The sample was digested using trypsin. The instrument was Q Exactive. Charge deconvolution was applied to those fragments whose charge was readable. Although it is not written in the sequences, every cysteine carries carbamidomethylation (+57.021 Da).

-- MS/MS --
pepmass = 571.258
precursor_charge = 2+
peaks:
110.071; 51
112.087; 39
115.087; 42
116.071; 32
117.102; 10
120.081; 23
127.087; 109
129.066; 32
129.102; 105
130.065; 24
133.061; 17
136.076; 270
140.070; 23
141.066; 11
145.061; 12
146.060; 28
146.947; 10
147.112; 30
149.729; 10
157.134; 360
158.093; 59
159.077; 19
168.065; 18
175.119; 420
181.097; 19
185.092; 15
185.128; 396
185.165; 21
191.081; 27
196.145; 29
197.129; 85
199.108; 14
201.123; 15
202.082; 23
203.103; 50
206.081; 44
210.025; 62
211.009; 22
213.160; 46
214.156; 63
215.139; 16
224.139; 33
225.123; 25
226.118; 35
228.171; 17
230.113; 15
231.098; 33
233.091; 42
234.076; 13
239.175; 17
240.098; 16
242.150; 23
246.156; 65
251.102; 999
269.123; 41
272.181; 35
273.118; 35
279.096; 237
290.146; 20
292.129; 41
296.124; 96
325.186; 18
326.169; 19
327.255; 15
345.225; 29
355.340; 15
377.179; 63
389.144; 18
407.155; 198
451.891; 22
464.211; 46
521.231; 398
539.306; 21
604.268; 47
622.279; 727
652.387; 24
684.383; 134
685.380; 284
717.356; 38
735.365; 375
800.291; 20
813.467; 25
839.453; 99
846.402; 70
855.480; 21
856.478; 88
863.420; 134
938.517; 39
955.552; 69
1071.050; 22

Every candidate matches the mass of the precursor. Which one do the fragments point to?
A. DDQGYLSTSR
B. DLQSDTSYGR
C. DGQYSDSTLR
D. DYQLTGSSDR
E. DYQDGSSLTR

Answer: D, DYQLTGSSDR. The number of matched b and y ions is 1 for A, 1 for B, 1 for C, 10 for D and 5 for E.

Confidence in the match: very high
Assignments:
  175.12 y1
  290.15 y2
  377.18 y3
  464.21 y4
  521.23 y5
  622.28 y6
  735.37 y7
  863.42 y8
  279.10 b2
  407.16 b3
  158.09 y1-NH3
  273.12 y2-NH3
  717.36 y7-H2O
  846.40 y8-NH3
  389.14 b3-H2O
  251.10 a2
  141.07 int TG-H2O
  145.06 int GS
  159.08 int TG
  197.13 int LT-H2O
  214.16 int QL-CO
  215.14 int LT
  242.15 int QL
  292.13 int YQ
  112.09 Imm-R-NH3
  136.08 Imm-Y